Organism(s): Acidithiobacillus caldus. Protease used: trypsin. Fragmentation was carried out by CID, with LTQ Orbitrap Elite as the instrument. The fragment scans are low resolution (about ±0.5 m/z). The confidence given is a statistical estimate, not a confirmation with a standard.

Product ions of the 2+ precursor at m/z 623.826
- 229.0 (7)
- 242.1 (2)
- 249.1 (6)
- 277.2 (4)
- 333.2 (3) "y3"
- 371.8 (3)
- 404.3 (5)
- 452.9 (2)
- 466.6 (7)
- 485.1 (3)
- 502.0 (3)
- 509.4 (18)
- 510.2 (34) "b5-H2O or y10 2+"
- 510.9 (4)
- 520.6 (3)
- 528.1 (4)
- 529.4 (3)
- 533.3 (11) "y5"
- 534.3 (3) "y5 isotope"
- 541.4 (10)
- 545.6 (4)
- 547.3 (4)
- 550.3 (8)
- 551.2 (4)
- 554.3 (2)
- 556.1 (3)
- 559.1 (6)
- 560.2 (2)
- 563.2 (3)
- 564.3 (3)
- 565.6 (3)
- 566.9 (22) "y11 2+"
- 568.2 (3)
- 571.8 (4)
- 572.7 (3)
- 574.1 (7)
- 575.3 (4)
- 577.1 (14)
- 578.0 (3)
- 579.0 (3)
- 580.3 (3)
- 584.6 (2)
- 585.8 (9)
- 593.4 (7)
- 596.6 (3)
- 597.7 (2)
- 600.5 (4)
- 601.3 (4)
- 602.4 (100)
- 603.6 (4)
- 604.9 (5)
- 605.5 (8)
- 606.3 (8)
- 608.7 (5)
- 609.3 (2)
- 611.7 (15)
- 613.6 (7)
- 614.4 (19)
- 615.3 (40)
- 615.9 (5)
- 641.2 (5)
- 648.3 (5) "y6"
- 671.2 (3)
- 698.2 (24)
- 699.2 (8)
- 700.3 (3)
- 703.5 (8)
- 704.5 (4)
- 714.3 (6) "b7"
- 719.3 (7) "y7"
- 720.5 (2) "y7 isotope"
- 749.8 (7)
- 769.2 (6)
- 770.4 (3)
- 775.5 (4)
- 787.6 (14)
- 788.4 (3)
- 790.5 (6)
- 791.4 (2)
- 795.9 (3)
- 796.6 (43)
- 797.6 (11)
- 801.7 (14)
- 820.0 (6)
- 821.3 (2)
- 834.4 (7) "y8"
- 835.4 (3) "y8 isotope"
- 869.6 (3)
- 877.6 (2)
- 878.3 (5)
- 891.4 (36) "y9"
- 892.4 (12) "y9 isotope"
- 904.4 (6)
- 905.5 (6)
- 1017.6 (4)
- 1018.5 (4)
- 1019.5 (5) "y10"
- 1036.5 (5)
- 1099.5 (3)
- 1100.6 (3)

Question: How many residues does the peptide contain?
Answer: 12 amino acid residues.

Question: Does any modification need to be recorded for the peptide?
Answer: Yes, the peptide bears carbamylation on the N-terminus.

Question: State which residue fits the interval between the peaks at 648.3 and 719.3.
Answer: A residue mass of 71.0, that of alanine (A), matches the observed gap of 71.0.

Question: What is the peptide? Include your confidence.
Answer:
  (carb)-ALKGDADSIASR 0.85

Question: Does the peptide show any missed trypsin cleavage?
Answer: 1 altogether: after K3.

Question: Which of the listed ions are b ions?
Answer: b7.

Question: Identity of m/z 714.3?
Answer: Peak at m/z 714.3, assigned b7: the first 7 residues (ALKGDAD), charge 1+.

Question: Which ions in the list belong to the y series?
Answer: y3, y5, y6, y7, y8, y9, y10 and y11.